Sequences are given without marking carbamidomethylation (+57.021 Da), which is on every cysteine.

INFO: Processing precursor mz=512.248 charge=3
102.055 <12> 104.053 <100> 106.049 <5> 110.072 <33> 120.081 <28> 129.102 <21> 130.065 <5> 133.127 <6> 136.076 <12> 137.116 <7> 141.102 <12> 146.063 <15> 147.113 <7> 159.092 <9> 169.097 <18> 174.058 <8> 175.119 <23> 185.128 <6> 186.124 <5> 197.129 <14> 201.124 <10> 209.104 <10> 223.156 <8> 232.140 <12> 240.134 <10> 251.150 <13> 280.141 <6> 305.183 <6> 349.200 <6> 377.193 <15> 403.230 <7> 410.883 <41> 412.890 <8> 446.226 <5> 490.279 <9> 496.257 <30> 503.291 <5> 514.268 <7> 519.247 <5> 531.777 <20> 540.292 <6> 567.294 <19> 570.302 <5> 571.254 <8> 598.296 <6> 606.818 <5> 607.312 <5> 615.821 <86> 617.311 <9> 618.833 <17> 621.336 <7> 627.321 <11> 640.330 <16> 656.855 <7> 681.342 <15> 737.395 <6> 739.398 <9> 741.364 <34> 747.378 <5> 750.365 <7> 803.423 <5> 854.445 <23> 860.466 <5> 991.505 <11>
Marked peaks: [(175.12, "y1"), (403.23, "y3"), (540.29, "y4"), (627.32, "y5"), (741.36, "y6"), (854.45, "y7"), (991.51, "y8"), (496.26, "y8(2+)"), (531.78, "y9(2+)"), (567.29, "y10(2+)"), (615.82, "y11(2+)"), (410.88, "y11(3+)"), (681.34, "y12(2+)"), (174.06, "b1"), (606.82, "y11-H2O(2+)"), (607.31, "y11-NH3(2+)"), (146.06, "a1"), (141.10, "internal-PA-CO"), (169.10, "internal-PA"), (209.10, "internal-AH"), (223.16, "internal-HI-CO"), (240.13, "internal-PAA"), (251.15, "internal-HI"), (280.14, "internal-AAH"), (377.19, "internal-PAAH"), (490.28, "internal-PAAHI"), (104.05, "imm M"), (110.07, "imm H")]
ID: (+42.01)-MMPAAHINSHLDR 99%
Chemical formula: C64H103N21O19S2; Calculated mass: 1533.7181 Da; Explained intensity: 65%; Bonds covered: 11 of 12; Organism: Homo sapiens; Precursor neutral mass: 1533.722 Da; Residues whose order the peaks leave open: L11-D12

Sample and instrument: Biological source: Homo sapiens. Experimental condition: extract: whole proteome; method: triplex SILAC (light/medium/heavy), basic reversed-phase fractionation, Q Exactive; silac mix: light DMSO, medium lenalidomide 1 uM, heavy lenalidomide 10 uM; fraction: 06. Fragmentation was done with HCD.